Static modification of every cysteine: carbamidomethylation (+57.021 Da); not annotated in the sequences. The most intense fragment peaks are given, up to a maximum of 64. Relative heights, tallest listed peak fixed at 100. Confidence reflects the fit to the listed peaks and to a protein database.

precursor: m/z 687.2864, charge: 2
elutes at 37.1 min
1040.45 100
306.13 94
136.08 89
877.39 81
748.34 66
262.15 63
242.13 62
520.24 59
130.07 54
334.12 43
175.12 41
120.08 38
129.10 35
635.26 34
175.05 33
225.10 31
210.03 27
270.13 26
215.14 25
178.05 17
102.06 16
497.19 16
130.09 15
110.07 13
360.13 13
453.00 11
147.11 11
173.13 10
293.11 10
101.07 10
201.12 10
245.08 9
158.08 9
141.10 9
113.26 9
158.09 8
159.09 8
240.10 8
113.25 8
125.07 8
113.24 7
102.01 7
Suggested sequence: M(ox)WYELDEESR
ID confidence: 0.99
Mods: oxidation on M1
Molecular formula: C59H84N14O22S
Calculated mass: 1372.5605 Da
Share of listed intensity explained: 61%
Bond coverage: 7 of 9
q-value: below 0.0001
Protein match: DNA-directed RNA polymerase I subunit RPA1 (POLR1A, O95602)
Protein positions: 1123-1132
Organism: Homo sapiens
Labelled peaks:
1040.45 100 = y8
306.13 94 = a2
136.08 89 = imm(Y)
877.39 81 = y7
748.34 66 = y6
262.15 63 = y2
242.13 62 = ?
520.24 59 = y4
130.07 54 = ?
334.12 43 = b2
175.12 41 = y1
120.08 38 = ?
129.10 35 = ?
635.26 34 = y5
175.05 33 = ?
225.10 31 = ?
210.03 27 = ?
270.13 26 = b2-CH4SO
215.14 25 = ?
178.05 17 = ?
102.06 16 = imm(E)
497.19 16 = b3
130.09 15 = ?
110.07 13 = ?
360.13 13 = ?
453.00 11 = ?
147.11 11 = ?
173.13 10 = ?
293.11 10 = internal YE
101.07 10 = ?
201.12 10 = ?
245.08 9 = internal DE
158.08 9 = ?
141.10 9 = ?
113.26 9 = ?
158.09 8 = y1-NH3
159.09 8 = imm(W)
240.10 8 = ?
113.25 8 = ?
125.07 8 = ?
113.24 7 = ?
102.01 7 = ?

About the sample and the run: Sample source (organism): Homo sapiens. Sample conditions: strain: Flp-In T-REx HEK293; material: cell lysate; genotype: stable expression of EGFP-CALCOCO1; treatment: bait: EGFP-CALCOCO1; extract: GFP immunoprecipitate. Protease: trypsin. The spectra come from Q Exactive, and fragmentation was by HCD.